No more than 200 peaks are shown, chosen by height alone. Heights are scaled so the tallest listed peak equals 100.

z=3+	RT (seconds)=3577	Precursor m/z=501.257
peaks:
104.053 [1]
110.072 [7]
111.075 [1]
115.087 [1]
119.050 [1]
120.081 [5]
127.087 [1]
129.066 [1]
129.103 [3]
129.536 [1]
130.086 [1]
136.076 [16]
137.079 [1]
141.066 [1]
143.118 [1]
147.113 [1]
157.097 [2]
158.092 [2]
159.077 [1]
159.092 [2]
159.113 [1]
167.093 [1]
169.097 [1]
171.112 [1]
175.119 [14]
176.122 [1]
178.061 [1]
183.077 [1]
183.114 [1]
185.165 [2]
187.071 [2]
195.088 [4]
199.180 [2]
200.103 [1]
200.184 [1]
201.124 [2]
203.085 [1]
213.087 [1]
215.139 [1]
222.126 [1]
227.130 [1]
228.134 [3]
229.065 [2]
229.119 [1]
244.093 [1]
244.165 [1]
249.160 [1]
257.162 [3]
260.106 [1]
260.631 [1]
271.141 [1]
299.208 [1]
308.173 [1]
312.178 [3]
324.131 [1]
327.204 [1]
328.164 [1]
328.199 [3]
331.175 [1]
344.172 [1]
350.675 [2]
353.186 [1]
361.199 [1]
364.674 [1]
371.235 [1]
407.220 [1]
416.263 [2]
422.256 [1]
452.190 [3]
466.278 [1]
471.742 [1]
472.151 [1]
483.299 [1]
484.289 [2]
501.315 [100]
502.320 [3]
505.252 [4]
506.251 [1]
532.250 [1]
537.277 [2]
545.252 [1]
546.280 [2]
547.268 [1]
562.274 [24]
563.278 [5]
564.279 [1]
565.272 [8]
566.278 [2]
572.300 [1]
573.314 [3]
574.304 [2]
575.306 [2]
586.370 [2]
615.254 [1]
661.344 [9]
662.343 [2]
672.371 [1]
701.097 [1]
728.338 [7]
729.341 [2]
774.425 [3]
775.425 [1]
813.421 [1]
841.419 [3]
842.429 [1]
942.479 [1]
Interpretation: GHEQIYLVGGSWR
Match probability: 0.99
Modified residues: none
Matched intensity: 44%
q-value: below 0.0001
Protein match: Ppx/GppA phosphatase (Pden_1303, A1B1L4)
Protein positions: 217-229
Organism: Paracoccus denitrificans
Annotated peaks: 175.119 is y1+, 361.199 is y2+, 505.252 is y4+, 562.274 is y5+, 661.344 is y6+, 331.175 is y6++, 774.425 is y7+, 195.088 is b2+, 324.131 is b3+, 452.190 is b4+, 565.272 is b5+, 728.338 is b6+, 364.674 is b6++, 841.419 is b7+, 158.092 is y1-NH3+, 344.172 is y2-NH3+, 545.252 is y5-NH3+, 547.268 is b5-H2O+, 167.093 is a2+, 537.277 is a5+, 813.421 is a7+, 129.103 is VG-CO internal, 157.097 is VG internal, 327.204 is LVGG internal, 110.072 is imm. H, 136.076 is imm. Y, 159.092 is imm. W, 111.075 is imm. H M+1, 137.079 is imm. Y M+1, 176.122 is y1+ M+1, 506.251 is y4+ M+1, 563.278 is y5+ M+1, 564.279 is y5+ M+2, 566.278 is b5+ M+1, 662.343 is y6+ M+1, 729.341 is b6+ M+1, 775.425 is y7+ M+1, 842.429 is b7+ M+1

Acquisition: The sample is from Paracoccus denitrificans PD1222. The protease used was trypsin. The spectra were recorded on Q Exactive.